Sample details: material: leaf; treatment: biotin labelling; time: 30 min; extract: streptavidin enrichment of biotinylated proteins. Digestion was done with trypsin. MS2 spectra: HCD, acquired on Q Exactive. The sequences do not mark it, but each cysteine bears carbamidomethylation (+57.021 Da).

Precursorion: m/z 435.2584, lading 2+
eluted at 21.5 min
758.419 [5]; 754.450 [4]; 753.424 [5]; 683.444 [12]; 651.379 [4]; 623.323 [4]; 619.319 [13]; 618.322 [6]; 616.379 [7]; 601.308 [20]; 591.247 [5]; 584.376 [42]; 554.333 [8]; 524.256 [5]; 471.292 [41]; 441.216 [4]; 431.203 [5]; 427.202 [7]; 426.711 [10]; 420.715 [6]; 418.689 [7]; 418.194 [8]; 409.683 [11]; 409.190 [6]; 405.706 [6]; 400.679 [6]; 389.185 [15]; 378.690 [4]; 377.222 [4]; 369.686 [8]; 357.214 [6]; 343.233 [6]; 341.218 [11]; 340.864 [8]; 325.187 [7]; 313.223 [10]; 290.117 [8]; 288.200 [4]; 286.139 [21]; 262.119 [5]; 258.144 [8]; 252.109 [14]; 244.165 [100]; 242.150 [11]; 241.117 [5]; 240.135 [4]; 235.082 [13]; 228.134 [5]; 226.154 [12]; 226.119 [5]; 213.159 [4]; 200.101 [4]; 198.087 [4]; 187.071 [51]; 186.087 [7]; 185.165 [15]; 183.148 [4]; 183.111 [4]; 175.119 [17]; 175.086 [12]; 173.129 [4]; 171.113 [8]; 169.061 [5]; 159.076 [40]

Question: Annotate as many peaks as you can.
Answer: 244.165 (y2), 343.233 (y3), 471.292 (y5), 584.376 (y6), 683.444 (y7), 187.071 (b2), 286.139 (b3), 226.154 (y2-H2O), 169.061 (b2-H2O), 159.076 (a2), 258.144 (a3), 171.113 (internal AV), 185.165 (internal VI-CO), 213.159 (internal VI), 228.134 (internal GAV), 242.150 (internal IGA), 325.187 (internal GAVP), 341.218 (internal AVIG)

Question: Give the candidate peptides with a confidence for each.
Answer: DAVIGAVPK (prob. 99%)